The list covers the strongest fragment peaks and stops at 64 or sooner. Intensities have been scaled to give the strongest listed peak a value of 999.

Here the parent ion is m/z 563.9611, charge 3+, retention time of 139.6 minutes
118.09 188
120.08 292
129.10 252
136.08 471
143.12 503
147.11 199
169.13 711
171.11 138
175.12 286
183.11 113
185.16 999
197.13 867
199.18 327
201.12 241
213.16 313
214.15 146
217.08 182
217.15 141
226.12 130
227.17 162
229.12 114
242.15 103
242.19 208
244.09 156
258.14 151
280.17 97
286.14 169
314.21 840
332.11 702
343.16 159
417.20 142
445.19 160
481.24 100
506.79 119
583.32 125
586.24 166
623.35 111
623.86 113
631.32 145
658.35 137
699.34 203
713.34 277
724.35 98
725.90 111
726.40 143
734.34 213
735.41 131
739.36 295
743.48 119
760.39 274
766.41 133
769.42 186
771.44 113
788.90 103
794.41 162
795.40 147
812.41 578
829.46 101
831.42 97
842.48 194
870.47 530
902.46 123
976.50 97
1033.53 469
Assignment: LVTDDLYTSVH[+57.0215]IEK (prob. 0.70) / anything else (prob. 0.30)
Annotated peaks: 129.10 is y1-H2O, 136.08 is imm. Y, 147.11 is y1, 185.16 is a2, 213.16 is b2, 258.14 is y2-H2O, 314.21 is b3, 332.11 is TDD internal, 445.19 is TDDL internal, 583.32 is y4, 631.32 is y10²⁺, 739.36 is y12²⁺, 769.42 is y6, 788.90 is y13²⁺, 870.47 is y7, 1033.53 is y8

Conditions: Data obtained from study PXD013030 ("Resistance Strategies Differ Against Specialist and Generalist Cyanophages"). The sample: organism: Synechococcus; treatment: uninfected. Proteolytic enzyme: trypsin. The peptide ions were fragmented by HCD; the mass spectrometer was Q Exactive.